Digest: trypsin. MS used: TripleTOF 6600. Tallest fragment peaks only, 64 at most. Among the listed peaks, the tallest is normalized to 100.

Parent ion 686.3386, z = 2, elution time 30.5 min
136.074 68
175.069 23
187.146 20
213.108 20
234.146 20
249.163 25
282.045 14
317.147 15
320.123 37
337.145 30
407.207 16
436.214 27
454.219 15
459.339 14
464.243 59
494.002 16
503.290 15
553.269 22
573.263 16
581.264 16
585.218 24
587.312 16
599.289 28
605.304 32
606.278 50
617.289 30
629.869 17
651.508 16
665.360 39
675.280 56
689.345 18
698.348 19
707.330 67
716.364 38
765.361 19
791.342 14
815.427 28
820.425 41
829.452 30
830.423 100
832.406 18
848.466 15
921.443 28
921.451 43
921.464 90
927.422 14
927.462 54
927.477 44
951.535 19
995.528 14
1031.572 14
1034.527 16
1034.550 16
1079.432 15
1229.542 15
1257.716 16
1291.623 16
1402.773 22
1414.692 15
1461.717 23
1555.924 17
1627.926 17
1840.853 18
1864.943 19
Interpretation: SSYLTLTGSEWK - 99%
Modified residues: none
Elemental formula: C62H94N14O21
Precursor mass error: -6.7 ppm
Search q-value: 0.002
Precursor neutral mass: 1370.663 Da
Matched peaks: 136.074 immonium Y, 175.069 b2, 320.123 b3-H2O, 606.278 y5, 665.360 b6, 707.330 y6, 820.425 y7, 921.464 y8, 1034.550 y9